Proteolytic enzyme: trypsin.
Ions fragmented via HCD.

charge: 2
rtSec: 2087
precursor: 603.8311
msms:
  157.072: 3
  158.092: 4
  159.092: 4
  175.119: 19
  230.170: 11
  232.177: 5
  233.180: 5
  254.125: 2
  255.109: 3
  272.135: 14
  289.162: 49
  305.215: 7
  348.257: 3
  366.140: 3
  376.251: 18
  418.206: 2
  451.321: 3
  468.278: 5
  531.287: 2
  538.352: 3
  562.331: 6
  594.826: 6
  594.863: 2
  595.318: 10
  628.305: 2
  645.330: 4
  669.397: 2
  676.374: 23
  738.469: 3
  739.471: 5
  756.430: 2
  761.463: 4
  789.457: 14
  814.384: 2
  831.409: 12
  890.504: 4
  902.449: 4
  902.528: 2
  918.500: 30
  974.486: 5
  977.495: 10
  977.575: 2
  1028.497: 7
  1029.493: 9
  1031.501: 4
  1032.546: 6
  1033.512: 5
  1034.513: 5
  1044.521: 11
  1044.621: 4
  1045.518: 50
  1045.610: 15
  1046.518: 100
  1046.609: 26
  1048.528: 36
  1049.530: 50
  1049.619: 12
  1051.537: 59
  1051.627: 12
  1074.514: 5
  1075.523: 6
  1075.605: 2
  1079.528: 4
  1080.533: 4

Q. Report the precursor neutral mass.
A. 1205.648 Da, where the mass equals 2 times (m/z − 1.00728).

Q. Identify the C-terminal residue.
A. Arginine (R).

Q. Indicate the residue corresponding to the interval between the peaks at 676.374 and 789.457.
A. Spacing 113.083 -> leucine or isoleucine (L/I), residue mass 113.084.

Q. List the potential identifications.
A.
- (+304.21)-AWNLENR (0.99)

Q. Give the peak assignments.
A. y(1)-NH3 at 158.092; imm(W) at 159.092; y(1) at 175.119; y(2)-NH3 at 272.135; y(2) at 289.162; cleaved tag at 305.215; a(1) at 348.257; b(1) at 376.251; y(3) at 418.206; y(4) at 531.287; b(2) at 562.331; precursor-H2O++ at 594.826; precursor-NH3++ at 595.318; y(5)-NH3 at 628.305; y(5) at 645.330; b(3) at 676.374; a(4) at 761.463; b(4) at 789.457; y(6)-NH3 at 814.384; y(6) at 831.409; a(5) at 890.504; b(5) at 918.500; b(6) at 1032.546

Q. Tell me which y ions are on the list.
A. y1, y2, y3, y4, y5 and y6.

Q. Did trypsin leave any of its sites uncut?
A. Zero.

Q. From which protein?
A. Phosphoglycerate mutase 1 (Pgam1, Q9DBJ1), residues 15 to 21.